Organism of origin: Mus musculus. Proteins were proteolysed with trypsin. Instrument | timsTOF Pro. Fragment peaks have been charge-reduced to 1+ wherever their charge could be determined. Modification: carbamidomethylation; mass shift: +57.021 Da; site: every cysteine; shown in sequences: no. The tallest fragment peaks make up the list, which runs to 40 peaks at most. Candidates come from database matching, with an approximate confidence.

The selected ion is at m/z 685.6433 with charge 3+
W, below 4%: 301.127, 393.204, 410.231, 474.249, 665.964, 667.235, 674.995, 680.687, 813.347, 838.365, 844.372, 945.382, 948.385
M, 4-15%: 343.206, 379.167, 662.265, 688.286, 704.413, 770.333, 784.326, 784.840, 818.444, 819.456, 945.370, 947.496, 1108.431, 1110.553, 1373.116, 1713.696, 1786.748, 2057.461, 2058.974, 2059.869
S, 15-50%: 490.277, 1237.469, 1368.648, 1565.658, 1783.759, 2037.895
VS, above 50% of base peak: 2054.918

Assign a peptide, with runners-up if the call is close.
GAHYCVPCYENK(+86.04)FAPR
Match probability: 90%

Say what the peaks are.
[(343.206, "y3"), (490.277, "y4"), (704.413, "y5"), (818.444, "y6"), (947.496, "y7"), (474.249, "y7^2"), (1110.553, "y8"), (688.286, "b6"), (945.370, "b8"), (1108.431, "b9"), (1237.469, "b10"), (1565.658, "b12"), (1783.759, "b14"), (2054.918, "p")]

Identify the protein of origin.
Four and a half LIM domains protein 3 (Fhl3, Q9R059), residues 146 to 161.

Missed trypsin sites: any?
None were missed.

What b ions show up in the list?
b6, b8, b9, b10, b12 and b14.